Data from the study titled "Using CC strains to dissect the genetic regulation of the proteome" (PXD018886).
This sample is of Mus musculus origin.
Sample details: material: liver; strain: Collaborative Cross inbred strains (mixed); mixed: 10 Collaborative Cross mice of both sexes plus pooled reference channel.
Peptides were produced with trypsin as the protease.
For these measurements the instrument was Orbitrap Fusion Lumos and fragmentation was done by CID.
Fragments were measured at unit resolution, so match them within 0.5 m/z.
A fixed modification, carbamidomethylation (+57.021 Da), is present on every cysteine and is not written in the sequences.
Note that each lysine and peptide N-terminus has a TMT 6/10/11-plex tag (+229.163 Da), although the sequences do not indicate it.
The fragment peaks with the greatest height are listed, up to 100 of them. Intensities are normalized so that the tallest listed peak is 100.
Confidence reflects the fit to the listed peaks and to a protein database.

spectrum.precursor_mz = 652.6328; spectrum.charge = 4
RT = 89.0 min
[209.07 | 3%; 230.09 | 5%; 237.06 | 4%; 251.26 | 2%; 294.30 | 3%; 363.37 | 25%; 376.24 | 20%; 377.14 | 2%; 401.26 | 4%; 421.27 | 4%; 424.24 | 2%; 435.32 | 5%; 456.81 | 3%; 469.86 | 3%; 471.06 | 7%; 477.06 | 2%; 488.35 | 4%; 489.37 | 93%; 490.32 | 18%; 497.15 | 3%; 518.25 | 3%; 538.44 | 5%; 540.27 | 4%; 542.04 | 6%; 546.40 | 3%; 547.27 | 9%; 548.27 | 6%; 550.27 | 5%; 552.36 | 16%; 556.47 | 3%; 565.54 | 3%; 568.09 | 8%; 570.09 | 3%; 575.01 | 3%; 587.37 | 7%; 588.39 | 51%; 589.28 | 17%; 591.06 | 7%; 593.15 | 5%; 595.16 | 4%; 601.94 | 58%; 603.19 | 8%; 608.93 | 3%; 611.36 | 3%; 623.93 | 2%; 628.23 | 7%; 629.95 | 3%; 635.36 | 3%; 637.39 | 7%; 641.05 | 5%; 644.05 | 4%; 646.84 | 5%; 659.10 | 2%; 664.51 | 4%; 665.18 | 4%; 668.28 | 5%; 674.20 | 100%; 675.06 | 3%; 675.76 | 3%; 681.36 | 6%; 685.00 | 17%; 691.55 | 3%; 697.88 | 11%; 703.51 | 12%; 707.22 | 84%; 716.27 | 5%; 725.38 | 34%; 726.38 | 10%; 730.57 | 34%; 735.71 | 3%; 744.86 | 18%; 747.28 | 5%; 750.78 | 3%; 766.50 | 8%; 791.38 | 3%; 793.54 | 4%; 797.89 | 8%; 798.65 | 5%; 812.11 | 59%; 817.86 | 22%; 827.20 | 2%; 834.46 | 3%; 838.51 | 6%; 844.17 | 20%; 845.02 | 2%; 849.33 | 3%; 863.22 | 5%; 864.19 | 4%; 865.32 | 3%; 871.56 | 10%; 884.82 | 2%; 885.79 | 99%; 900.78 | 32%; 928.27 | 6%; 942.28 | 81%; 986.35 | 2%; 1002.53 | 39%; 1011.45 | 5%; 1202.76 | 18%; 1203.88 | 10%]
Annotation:
376.24,y(1) +K
489.37,y(2) +L
588.39,y(3) +V
725.38,y(4) +H
363.37,y(4)²⁺
838.51,y(5) +I
703.51,y(9)²⁺
834.46,y(11)²⁺ +YV
587.37,b(1) +K
552.36,b(6)²⁺
1202.76,b(7) +V
601.94,b(7)²⁺
730.57,b(9)²⁺ +PC
812.11,b(10)²⁺ +Y
885.79,b(11)²⁺ +F
942.28,b(12)²⁺ +I
674.20,b(13)³⁺ +H
707.22,b(14)³⁺ +V
744.86,b(15)³⁺ or y(10)-NH3²⁺
377.14,y(1)+i
490.32,y(2)+i
589.28,y(3)+i
726.38,y(4)+i
1203.88,b(7)+i
Sequences that fit:
* KPGQAYVPCYFIHVLK (near certain, 99%)
Modified residues: only the fixed ones; Molecular formula: C116[13C]12H198N25[15N]3O27S; Backbone bonds with an ion: 11 of 15; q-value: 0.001; Species: Mus musculus; Neutral mass: 2606.502 Da; Specificity: one end was not made by the enzyme; Order not fixed by the main ion series: P2-A5, P8-C9